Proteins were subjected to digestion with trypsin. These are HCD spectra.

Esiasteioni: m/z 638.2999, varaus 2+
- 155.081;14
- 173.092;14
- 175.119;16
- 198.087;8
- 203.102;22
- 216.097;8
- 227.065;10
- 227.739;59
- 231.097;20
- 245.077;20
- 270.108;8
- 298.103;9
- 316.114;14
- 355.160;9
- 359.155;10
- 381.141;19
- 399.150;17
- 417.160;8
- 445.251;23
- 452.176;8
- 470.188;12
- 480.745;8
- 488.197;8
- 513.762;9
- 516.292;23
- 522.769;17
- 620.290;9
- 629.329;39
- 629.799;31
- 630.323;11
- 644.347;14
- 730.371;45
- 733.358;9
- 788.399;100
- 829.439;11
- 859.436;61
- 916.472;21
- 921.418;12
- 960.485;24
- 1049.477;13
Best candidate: EDATAGSQAGGGVR
Confidence: confident, 99%
Modifications: none
Formula: C49H82N18O22
Calculated mass: 1274.5851 Da
Share of listed intensity explained: 53%
Bond coverage: 8 of 13
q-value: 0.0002
Order not fixed by the main ion series: E1-D2, G6-S7, G10-V13
Peak labels:
| m/z | ion |
|---|---|
| 175.119 | y1 |
| 445.251 | y5 |
| 516.292 | y6 |
| 644.347 | y7 |
| 788.399 | y9 |
| 859.436 | y10 |
| 960.485 | y11 |
| 480.745 | y11++ |
| 245.077 | b2 |
| 316.114 | b3 |
| 417.160 | b4 |
| 488.197 | b5 |
| 227.065 | b2-H2O |
| 298.103 | b3-H2O |
| 399.150 | b4-H2O |
| 470.188 | b5-H2O |
| 155.081 | int(AT-H2O) |
| 173.092 | int(AT) |
| 198.087 | int(SQ-H2O) |
| 216.097 | int(SQ) |
| 359.155 | int(DATA) |